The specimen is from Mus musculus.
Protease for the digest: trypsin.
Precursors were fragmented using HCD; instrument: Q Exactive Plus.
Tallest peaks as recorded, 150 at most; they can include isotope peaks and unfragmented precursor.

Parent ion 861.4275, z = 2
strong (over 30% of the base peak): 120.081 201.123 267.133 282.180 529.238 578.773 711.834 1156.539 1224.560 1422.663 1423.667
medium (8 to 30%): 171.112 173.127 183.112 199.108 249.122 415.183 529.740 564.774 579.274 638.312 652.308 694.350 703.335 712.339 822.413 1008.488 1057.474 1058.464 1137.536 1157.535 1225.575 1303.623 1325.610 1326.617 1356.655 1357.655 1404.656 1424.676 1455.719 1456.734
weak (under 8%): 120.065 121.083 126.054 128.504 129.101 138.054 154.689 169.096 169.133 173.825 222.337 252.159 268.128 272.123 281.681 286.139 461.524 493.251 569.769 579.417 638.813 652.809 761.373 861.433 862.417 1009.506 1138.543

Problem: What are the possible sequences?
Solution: LSVPTSEWQRGDVFT
Chance of being right: 99%
Alternatives: nothing close

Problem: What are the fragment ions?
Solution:
120.065  y1+
120.081  immonium F
121.083  immonium F M+1
171.112  int PT-CO
173.127  a2+
183.112  b2-H2O+
199.108  int PT
201.123  b2+
249.122  y2-H2O+
267.133  y2+
268.128  int PTS-H2O
272.123  int GDV
282.180  b3-H2O+
286.139  int PTS
415.183  int PTSE
694.350  y6+
711.834  y12++
712.339  y12++ M+1
761.373  y13++
822.413  y7+
861.433  parent++
1008.488  y8+
1137.536  y9+
1138.543  y9+ M+1
1224.560  y10+
1325.610  y11+
1326.617  y11+ M+1
1356.655  b12+
1357.655  b12+ M+1
1404.656  y12-H2O+
1422.663  y12+
1423.667  y12+ M+1
1424.676  y12+ M+2
1455.719  b13+
1456.734  b13+ M+1

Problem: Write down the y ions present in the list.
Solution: y1, y2, y6, y7, y8, y9, y10, y11, y12 and y13.